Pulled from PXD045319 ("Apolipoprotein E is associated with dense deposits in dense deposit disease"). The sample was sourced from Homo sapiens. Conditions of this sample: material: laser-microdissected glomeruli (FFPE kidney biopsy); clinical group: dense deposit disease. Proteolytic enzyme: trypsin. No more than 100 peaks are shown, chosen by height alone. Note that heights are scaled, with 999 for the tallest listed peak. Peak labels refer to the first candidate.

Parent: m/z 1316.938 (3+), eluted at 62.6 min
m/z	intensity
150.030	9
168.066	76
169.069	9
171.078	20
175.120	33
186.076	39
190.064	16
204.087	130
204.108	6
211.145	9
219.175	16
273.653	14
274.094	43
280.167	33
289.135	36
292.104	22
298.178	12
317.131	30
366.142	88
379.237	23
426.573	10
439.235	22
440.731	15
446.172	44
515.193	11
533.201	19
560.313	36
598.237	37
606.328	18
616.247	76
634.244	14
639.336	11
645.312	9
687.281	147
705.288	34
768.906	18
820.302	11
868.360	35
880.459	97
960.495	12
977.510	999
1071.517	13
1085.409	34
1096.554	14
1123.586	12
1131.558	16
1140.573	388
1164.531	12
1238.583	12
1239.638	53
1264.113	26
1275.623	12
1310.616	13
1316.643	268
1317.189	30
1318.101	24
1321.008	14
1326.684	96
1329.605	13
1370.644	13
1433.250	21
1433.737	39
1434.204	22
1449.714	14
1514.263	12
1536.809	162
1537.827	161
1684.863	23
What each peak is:
175.120 → y1
439.235 → y3
639.336 → y5
880.459 → y8
440.731 → y8++
977.510 → y9
1140.573 → y10
1239.638 → y11
1326.684 → y12
1536.809 → y14
768.906 → y14++
317.131 → b2
446.172 → b3
533.201 → b4
634.244 → b5
705.288 → b6
868.360 → b7
1085.409 → b9
960.495 → y9-NH3
515.193 → b4-H2O
616.247 → b5-H2O
687.281 → b6-H2O
190.064 → a1
289.135 → a2
211.145 → int(PL)
280.167 → int(PSI-H2O)
298.178 → int(PSI)
560.313 → int(PLSVY)
606.328 → int(PPPSIN)
Top hit: [Carbamidomethyl]-C[Carbamidomethyl]VESTAYC[Carbamidomethyl]GPPPSINNGDTTSFPLSVYPPGSTVTYR
Confidence in the match: tentative, 40%
Other candidates: nothing close